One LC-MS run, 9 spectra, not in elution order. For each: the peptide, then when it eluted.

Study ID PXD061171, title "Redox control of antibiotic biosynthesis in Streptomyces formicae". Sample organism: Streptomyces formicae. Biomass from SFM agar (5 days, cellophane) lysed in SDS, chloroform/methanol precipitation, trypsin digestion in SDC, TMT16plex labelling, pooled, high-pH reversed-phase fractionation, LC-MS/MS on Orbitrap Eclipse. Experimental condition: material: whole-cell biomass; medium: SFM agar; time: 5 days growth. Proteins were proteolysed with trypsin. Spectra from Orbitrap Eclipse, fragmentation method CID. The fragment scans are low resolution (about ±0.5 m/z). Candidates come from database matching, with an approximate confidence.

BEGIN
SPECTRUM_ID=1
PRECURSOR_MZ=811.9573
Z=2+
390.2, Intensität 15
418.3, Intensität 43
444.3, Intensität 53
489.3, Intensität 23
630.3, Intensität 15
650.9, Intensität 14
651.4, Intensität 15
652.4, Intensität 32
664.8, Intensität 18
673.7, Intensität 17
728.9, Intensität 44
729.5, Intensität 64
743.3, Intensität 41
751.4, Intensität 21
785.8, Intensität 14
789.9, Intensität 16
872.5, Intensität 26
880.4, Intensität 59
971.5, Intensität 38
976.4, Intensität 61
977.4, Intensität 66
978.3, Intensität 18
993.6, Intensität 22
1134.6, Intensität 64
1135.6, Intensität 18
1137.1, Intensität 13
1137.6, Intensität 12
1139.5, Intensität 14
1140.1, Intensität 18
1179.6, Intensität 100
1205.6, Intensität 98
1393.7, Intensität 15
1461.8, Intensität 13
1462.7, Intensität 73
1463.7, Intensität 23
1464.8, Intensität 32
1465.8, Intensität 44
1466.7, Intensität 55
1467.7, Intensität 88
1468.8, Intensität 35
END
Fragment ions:
444.3 → y4
630.3 → y6
743.3 → y7
872.5 → y8
971.5 → y9
1134.6 → y10
1205.6 → y11
418.3 → b1
489.3 → b2
652.4 → b3
751.4 → b4
880.4 → b5
993.6 → b6
1179.6 → b8
390.2 → a1
1135.6 → y10 isotope
Top hit: [TMTpro]-LAYVELGEPTAR (confidence 0.99)
Elution time: 74.3 minutes

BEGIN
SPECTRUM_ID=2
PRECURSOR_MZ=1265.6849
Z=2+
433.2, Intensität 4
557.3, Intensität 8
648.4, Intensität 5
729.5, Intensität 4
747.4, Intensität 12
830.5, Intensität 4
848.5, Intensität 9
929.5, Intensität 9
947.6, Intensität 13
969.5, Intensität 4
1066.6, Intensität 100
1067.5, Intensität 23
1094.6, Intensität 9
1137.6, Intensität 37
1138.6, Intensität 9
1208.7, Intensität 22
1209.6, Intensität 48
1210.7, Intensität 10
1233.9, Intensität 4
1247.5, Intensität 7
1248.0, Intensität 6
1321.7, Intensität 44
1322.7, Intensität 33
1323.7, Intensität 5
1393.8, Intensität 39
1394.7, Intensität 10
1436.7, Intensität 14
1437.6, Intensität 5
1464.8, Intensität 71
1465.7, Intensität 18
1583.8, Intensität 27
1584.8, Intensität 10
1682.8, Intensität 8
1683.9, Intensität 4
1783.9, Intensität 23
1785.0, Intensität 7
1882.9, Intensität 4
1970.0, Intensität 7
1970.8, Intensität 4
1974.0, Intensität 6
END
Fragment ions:
557.3 → y5
969.5 → y10
1066.6 → y11
1137.6 → y12
1208.7 → y13
1321.7 → y14
1436.7 → y15
1583.8 → y16
1682.8 → y17
1783.9 → y18
1882.9 → y19
1970.0 → y20
433.2 → b1
648.4 → b4
747.4 → b5
848.5 → b6
947.6 → b7
1094.6 → b8
1209.6 → b9
1393.8 → b11
1464.8 → b12
1974.0 → b18
729.5 → b5-H2O
830.5 → b6-H2O
929.5 → b7-H2O
1067.5 → y11 isotope
1138.6 → y12 isotope
1210.7 → b9 isotope
1394.7 → b11 isotope
1437.6 → y15 isotope
1465.7 → b12 isotope
1584.8 → y16 isotope
1683.9 → y17 isotope
1785.0 → y18 isotope
1970.8 → y20 isotope
Top hit: [TMTpro]-QGASVTVFDLAAPGGANLPEGVR (confidence 0.99)
Elution time: 86.9 minutes

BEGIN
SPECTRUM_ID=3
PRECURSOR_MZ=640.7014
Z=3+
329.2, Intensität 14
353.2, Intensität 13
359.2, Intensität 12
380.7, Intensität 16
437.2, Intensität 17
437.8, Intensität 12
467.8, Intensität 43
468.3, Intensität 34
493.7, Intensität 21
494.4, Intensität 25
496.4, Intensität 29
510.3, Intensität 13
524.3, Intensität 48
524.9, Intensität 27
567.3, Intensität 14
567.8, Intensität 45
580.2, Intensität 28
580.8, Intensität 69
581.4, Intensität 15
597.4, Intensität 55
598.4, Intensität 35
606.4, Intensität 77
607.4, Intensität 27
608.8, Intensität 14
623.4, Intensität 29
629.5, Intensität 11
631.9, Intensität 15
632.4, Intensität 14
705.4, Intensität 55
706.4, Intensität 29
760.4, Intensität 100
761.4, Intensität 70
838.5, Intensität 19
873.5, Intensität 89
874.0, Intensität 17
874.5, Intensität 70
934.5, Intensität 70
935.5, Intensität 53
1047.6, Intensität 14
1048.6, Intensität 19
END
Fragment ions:
359.2 → y3
496.4 → y4
597.4 → y5
760.4 → y6
380.7 → y6++
437.2 → y7++
493.7 → y8++
608.8 → y10++
606.4 → b3
705.4 → b4
353.2 → b4++
934.5 → b6
1047.6 → b7
524.3 → b7++
580.8 → b8++
838.5 → b12++
873.5 → y7 or b13++
607.4 → b3 isotope
706.4 → b4 isotope
935.5 → b6 isotope
Top hit: [TMTpro]-STLVNDILYTHLAR (confidence 0.99)
Elution time: 85.4 minutes

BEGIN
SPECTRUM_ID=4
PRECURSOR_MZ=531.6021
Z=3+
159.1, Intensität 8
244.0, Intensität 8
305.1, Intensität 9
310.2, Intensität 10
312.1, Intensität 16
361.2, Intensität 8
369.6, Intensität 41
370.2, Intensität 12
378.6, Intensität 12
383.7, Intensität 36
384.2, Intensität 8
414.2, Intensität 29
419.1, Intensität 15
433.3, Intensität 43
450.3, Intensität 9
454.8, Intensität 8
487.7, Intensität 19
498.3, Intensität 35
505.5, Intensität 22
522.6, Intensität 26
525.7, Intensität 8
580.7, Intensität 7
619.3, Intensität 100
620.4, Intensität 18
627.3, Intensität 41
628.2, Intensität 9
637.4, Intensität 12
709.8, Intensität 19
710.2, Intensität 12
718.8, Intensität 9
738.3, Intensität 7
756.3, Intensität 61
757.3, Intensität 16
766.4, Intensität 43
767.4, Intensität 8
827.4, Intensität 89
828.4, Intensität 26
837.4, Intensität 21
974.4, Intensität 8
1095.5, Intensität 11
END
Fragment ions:
312.1 → y2
498.3 → y3
627.3 → y4
756.3 → y5
378.6 → y5++
827.4 → y6
414.2 → y6++
974.4 → y7
487.7 → y7++
580.7 → y8++
433.3 → b1
619.3 → b2
310.2 → b2++
766.4 → b3
383.7 → b3++
837.4 → b4
419.1 → b4++
1095.5 → b6
709.8 → b8++
305.1 → y4-H2O++
369.6 → y5-H2O++
525.7 → p-H2O+++
159.1 → Imm-W
620.4 → b2 isotope
628.2 → y4 isotope
757.3 → y5 isotope
767.4 → b3 isotope
828.4 → y6 isotope
Top hit: [TMTpro]-QWFAEEWHR (confidence 0.99)
Elution time: 71.7 minutes

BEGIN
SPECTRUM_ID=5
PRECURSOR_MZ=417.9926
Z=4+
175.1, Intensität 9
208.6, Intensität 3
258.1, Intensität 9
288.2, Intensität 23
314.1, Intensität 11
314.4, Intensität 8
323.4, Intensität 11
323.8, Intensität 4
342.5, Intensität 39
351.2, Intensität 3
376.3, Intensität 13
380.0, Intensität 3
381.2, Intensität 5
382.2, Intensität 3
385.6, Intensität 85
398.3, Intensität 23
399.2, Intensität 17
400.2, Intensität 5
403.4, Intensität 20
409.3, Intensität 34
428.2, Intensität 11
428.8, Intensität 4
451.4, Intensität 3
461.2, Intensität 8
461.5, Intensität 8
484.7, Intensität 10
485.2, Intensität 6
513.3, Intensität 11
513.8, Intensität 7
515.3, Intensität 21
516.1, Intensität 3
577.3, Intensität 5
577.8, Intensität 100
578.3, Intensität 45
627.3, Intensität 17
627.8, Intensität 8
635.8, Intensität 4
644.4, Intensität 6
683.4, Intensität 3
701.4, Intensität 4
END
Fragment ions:
175.1 → y1
288.2 → y2
208.6 → y3++
515.3 → y4
258.1 → y4++
644.4 → y5
701.4 → y6
351.2 → y6++
428.2 → b4++
484.7 → b5++
513.3 → b6++
577.8 → b7++
385.6 → b7+++
398.3 → y3-H2O
627.3 → b8++ or y5-NH3
Top hit: [TMTpro]-HREQLGEVQLR (confidence 0.99)
Elution time: 45.0 minutes

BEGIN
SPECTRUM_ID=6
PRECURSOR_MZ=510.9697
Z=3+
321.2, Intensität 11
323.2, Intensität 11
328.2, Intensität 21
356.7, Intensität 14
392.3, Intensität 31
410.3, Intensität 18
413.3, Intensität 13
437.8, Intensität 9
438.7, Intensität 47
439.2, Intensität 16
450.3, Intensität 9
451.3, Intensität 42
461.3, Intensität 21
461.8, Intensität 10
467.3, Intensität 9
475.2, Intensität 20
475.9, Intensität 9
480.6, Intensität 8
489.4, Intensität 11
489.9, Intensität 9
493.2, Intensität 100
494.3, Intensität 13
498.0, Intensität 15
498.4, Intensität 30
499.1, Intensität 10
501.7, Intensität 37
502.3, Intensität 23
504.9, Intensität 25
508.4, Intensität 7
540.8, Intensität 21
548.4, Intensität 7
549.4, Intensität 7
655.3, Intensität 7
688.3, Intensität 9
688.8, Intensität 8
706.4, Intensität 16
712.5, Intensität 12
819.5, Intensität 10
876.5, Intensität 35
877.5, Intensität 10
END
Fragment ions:
451.3 → y1
508.4 → y2
655.3 → y3
328.2 → y3++
712.5 → y4
356.7 → y4++
413.3 → y5++
706.4 → b3
819.5 → b4
410.3 → b4++
876.5 → b5
438.7 → b5++
540.8 → b7++
688.3 → b3-H2O
877.5 → b5 isotope
Top hit: [TMTpro]-WSQLGFGK[TMTpro] (confidence 0.99)
Elution time: 82.0 minutes

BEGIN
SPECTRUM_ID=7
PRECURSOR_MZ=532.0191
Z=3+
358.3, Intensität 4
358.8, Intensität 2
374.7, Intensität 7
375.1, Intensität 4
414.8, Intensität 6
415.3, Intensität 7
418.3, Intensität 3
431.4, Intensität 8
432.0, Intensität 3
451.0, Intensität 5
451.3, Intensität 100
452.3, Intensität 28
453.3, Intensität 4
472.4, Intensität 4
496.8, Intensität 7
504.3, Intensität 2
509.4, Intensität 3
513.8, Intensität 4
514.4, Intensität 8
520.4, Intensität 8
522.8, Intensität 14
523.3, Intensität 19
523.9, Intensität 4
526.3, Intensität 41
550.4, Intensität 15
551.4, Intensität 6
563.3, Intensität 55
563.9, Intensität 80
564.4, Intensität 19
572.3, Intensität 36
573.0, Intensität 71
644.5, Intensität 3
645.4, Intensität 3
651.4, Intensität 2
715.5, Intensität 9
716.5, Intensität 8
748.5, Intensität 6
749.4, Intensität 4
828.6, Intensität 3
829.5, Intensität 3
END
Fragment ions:
451.3 → y1
550.4 → y2
651.4 → y3
418.3 → b1
644.5 → b3
715.5 → b4
358.3 → b4++
828.6 → b5
472.4 → b6++
522.8 → b7++
572.3 → b8++
431.4 → y5-H2O++
563.3 → b8-H2O++
526.3 → p-H2O+++
452.3 → y1 isotope
551.4 → y2 isotope
Top hit: [TMTpro]-IILALDTVK[TMTpro] (confidence 0.99)
Elution time: 94.3 minutes

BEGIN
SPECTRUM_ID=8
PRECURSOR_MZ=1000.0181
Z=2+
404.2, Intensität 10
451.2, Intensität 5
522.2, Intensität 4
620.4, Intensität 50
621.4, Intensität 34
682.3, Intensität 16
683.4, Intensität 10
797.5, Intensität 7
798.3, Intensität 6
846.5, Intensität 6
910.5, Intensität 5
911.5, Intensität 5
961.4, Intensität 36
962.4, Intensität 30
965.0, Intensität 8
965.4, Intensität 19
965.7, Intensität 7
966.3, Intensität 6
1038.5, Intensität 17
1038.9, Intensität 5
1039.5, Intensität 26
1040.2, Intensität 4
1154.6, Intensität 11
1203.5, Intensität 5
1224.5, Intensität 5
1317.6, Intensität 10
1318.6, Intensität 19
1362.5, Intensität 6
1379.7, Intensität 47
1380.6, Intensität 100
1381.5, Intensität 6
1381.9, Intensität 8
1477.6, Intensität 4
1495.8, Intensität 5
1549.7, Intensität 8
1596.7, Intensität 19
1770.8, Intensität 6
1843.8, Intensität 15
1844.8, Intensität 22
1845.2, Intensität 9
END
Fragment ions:
451.2 → y1
522.2 → y2
682.3 → y3
797.5 → y4
910.5 → y5
1038.5 → y7
1379.7 → y10
404.2 → b1
620.4 → b3
846.5 → b5
961.4 → b6
1317.6 → b10
Top hit: [TMTpro]-VTDPEDGAIDC[Carbamidomethyl]AK[TMTpro] (confidence 0.99)
Elution time: 57.5 minutes

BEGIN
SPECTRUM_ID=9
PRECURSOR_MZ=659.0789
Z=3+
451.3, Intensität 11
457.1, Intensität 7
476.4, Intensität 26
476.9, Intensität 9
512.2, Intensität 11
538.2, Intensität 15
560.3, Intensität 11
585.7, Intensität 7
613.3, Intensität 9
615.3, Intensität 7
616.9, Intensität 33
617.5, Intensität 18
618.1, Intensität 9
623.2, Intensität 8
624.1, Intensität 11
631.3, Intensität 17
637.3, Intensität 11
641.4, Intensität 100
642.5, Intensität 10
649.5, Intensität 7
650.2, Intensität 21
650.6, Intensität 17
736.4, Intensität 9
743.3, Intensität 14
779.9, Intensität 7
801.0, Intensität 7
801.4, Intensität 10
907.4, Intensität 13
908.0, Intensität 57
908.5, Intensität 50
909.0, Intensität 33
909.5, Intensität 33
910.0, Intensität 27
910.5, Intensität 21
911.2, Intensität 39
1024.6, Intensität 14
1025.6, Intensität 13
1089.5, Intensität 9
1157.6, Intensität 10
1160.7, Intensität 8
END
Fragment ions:
743.3 → y7
1024.6 → y10
779.9 → y12++
476.4 → b3++
560.3 → b5++
616.9 → b6++
736.4 → b9++
801.4 → b10++
Top hit: [TMTpro]-LTK[TMTpro]PAIPAAELSR (confidence 0.99)
Elution time: 70.1 minutes